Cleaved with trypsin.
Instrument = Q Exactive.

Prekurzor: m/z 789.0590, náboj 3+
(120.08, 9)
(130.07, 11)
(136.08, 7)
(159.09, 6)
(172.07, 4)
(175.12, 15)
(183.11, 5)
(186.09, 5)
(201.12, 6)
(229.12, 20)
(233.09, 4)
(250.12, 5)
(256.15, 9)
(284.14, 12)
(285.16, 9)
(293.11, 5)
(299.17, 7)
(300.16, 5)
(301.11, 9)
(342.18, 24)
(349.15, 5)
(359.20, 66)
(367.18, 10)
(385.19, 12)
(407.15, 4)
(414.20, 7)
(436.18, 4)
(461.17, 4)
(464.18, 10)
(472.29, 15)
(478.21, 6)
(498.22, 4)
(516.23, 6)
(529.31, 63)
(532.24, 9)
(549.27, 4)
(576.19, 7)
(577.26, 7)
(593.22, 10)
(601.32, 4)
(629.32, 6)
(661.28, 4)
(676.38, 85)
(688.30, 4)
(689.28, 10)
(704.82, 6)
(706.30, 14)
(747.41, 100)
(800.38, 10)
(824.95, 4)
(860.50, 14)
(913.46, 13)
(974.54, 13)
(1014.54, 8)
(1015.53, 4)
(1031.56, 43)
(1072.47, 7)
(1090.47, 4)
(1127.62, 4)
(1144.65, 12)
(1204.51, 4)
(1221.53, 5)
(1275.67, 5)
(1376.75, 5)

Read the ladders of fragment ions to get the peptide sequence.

A neutral mass of 2364.155 Da follows from the precursor at m/z 789.0590 with charge 3+.

Take water plus a proton (19.018) as the start and read the y series from the C-terminus:
y1 175.12: +156.10 = R
y3 359.20: +184.08 = tentatively P + S, order unknown
y4 472.29: +113.09 = L/I
y5 529.31: +57.02 = G
y6 676.38: +147.07 = F
y7 747.41: +71.03 = A
y8 860.50: +113.09 = L/I
y9 974.54: +114.04 = N
y10 1031.56: +57.02 = G
y11 1144.65: +113.09 = L/I
y13 1376.75: +232.10 = tentatively M + T, order unknown
Mass difference, last y ion to MH+: 988.41 = residues not identified by this step

b ladder, read from the N-terminal end, beginning with a proton (1.007):
b2 229.12: +228.11 = tentatively D + L/I, or E + V, or M + P, order unknown
b3 300.16: +71.04 = A
b4 414.20: +114.04 = N
b5 577.26: +163.06 = Y
b6 706.30: +129.04 = E
b ion 1090.47: +384.17 = residues not identified by this step

Joining the ladders at b 706.30 and y 1376.75: 283.12 = tentatively P + W, order unknown
Joining the ladders at b 1090.47 and y 1376.75: 101.05 = T
Joining the ladders at b 1090.47 and y 1144.65: 131.05 = M

These steps get as far as [gap 228.11]ANYE[gap 283.12]TMLGNLAFGL[gap 184.08]R, leaving the gaps open. Each L may be isoleucine.

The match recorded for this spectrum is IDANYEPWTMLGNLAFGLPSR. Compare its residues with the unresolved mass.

228.11 Da is ID, whose residues add up to 228.111.
283.12 Da is PW, whose residues add up to 283.132.
184.08 Da is PS, whose residues add up to 184.085.
Its calculated mass is 2364.157 Da, and the precursor gives 2364.155.

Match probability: 99%
Interpreted peaks: {"y1": 175.12, "y3": 359.20, "y4": 472.29, "y5": 529.31, "y6": 676.38, "y7": 747.41, "y8": 860.50, "y9": 974.54, "y10": 1031.56, "y11": 1144.65, "y13": 1376.75, "b2": 229.12, "b3": 300.16, "b4": 414.20, "b5": 577.26, "b6": 706.30, "b9": 1090.47, "b10": 1221.53, "y3-NH3": 342.18, "y10-NH3": 1014.54, "y11-NH3": 1127.62, "b6-H2O": 688.30, "b6-NH3": 689.28, "b9-H2O": 1072.47, "a2": 201.12, "a5": 549.27, "internal GN": 172.07, "internal AN": 186.09, "internal TM": 233.09, "internal PW-CO": 256.15, "internal PW": 284.14, "internal LGN": 285.16, "internal YE": 293.11, "internal NLA": 299.17, "internal DAN": 301.11, "internal ANY": 349.15, "internal PWT-H2O": 367.18, "internal PWT": 385.19, "internal NYE": 407.15, "internal DANY": 464.18, "internal PWTM": 516.23, "internal PWTML": 629.32, "Imm-F": 120.08, "Imm-Y": 136.08, "Imm-W": 159.09, "y10-NH3 isotope": 1015.53}